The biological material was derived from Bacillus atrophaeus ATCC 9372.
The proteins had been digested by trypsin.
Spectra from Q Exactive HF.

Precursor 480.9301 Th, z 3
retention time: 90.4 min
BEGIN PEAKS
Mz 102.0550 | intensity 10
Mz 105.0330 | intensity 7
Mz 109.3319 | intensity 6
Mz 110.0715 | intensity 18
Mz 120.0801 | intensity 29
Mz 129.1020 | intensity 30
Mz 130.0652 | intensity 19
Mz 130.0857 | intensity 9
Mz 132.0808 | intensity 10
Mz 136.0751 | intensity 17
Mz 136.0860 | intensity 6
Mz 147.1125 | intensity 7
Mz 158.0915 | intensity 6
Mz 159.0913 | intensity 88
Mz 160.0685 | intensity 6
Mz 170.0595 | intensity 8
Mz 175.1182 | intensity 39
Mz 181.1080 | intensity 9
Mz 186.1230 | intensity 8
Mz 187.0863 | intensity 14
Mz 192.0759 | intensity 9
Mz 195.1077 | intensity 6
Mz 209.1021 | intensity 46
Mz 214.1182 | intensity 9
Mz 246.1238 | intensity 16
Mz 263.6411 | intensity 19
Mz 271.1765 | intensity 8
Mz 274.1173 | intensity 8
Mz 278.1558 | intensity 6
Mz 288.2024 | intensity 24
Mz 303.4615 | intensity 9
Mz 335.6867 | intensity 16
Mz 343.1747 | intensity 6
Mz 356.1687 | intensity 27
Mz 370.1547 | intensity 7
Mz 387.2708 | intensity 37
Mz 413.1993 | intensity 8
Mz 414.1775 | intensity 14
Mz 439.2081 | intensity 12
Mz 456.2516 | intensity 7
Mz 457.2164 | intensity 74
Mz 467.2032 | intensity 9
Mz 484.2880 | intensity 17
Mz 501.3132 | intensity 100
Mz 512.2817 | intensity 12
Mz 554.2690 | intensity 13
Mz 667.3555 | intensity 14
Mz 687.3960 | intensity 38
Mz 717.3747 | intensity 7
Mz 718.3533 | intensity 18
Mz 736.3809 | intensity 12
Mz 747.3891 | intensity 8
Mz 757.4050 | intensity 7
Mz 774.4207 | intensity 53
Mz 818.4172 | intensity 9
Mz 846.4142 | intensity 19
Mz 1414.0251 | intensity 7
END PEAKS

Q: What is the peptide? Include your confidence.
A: AHFTPLSWNVIR (almost certain, 99%)

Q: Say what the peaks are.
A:
imm. H: 110.0715
imm. F: 120.0801
y1-NH3: 158.0915
imm. W: 159.0913
y1: 175.1182
a2: 181.1080
internal NV-CO: 186.1230
b2: 209.1021
internal NV: 214.1182
internal SW-CO: 246.1238
y2-NH3: 271.1765
internal SW: 274.1173
y2: 288.2024
y5-NH3 2+: 335.6867
b3: 356.1687
y3: 387.2708
b4-H2O: 439.2081
b4: 457.2164
y4-NH3: 484.2880
y4: 501.3132
b5: 554.2690
b6: 667.3555
y5: 687.3960
b7-H2O: 736.3809
y6-NH3: 757.4050
y6: 774.4207

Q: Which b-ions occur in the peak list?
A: b2, b3, b4, b5 and b6.